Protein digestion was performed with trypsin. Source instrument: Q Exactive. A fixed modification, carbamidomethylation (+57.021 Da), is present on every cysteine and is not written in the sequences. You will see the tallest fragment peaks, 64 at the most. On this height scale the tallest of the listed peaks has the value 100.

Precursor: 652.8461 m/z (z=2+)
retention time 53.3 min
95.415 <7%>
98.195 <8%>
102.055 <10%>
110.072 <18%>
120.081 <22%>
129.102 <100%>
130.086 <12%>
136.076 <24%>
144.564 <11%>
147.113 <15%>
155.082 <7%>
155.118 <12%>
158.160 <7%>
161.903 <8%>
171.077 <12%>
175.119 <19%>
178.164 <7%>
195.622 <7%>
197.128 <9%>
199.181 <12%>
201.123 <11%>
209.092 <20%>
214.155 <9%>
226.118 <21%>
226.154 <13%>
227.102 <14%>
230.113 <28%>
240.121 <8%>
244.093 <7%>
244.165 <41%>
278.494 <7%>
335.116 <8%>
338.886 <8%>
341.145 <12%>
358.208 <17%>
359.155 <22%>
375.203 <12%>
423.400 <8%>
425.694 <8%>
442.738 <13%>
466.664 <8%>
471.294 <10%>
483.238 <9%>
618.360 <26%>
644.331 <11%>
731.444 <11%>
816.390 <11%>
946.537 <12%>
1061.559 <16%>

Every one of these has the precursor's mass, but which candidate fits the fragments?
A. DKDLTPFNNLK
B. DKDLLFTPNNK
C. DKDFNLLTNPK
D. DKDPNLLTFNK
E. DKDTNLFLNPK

It is E, DKDTNLFLNPK.

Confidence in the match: 99%
Peak identities: 120.081 -> Imm-F; 129.102 -> y1-H2O; 130.086 -> y1-NH3; 147.113 -> y1; 226.118 -> b2-H2O; 226.154 -> y2-H2O; 227.102 -> b2-NH3; 244.165 -> y2; 341.145 -> b3-H2O; 358.208 -> y3; 359.155 -> b3; 375.203 -> int NLF; 471.294 -> y4; 618.360 -> y5; 644.331 -> p-NH3++; 731.444 -> y6; 816.390 -> b7-H2O; 946.537 -> y8; 1061.559 -> y9